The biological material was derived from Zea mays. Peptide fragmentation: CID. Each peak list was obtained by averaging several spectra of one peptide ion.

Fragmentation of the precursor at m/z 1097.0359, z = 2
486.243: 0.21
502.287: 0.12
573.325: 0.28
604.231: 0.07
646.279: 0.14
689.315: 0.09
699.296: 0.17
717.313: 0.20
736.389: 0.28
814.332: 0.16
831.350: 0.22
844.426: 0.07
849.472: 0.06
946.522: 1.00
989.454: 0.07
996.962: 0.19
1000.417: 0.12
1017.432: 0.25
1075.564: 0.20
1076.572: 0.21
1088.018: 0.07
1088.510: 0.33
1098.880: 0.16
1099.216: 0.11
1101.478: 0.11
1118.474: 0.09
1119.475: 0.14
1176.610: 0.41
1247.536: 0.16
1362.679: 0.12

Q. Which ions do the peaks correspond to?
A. 502.287: y4+ | 573.325: y5+ +A | 736.389: y6+ +Y | 849.472: y7+ +I | 946.522: y8+ +P | 1075.564: y9+ +E | 1176.610: y10+ +T | 1362.679: y11+ +W | 996.962: y17++ | 486.243: b5+ | 646.279: b6+ +C(+57.02) | 717.313: b7+ +A | 831.350: b8+ +N | 1017.432: b9+ +W | 1118.474: b10+ +T | 699.296: b7-H2O+ | 814.332: b8-NH3+ | 1000.417: b9-NH3+ | 689.315: a7+ | 1088.018: prec-H2O++ | 1088.510: prec-NH3++ | 1076.572: y9+ isotope

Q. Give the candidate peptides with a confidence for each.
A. SLGLDC(+57.02)ANWTEPIYADLVR 0.99

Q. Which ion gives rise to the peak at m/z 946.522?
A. At m/z 946.522 the ion is y8+, which denotes the last 8 residues (PIYADLVR), charge 1+.

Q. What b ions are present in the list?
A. b5, b6, b7, b8, b9 and b10.